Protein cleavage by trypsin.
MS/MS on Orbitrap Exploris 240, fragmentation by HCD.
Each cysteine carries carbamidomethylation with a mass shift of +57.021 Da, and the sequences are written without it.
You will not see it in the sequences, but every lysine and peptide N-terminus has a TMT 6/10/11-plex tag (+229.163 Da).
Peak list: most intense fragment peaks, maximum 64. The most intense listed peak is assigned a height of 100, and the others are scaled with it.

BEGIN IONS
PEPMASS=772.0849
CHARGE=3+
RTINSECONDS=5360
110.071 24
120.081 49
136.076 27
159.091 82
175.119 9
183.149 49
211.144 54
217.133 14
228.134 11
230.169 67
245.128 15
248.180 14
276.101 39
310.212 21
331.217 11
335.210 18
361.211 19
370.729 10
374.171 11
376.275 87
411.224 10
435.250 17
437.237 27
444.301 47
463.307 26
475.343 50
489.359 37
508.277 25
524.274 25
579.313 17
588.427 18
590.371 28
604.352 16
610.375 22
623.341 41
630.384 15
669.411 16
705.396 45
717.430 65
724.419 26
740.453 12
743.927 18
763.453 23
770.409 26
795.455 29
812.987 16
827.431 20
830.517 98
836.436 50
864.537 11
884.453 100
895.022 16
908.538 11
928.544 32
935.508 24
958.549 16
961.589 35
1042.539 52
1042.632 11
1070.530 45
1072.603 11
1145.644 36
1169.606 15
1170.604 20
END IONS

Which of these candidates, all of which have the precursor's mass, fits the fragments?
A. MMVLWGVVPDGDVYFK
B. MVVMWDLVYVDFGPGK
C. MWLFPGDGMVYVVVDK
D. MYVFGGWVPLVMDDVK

Option D.

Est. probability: 0.99
Ions assigned: y1 376.275; y2 475.343; y3 590.371; y4 705.396; y5 836.436; y6 935.508; y8 1145.644; b1 361.211; b2 524.274; b3 623.341; b4 770.409; b5 827.431; b6 884.453; b7 1070.530; b8 1169.606; a7 1042.539; int VPL 310.212; Imm-F 120.081; Imm-Y 136.076; Imm-W 159.091; whole tag 230.169; b8 13C 1170.604
Probably mixed in: TLPQAEALDKVYQIDTVINLNVPFEVIK, charge 5, m/z 772.45; its peaks: b2 444.301; y2 489.359; y3 588.427; b4 669.411; b5 740.453; y5 864.537; y6 961.589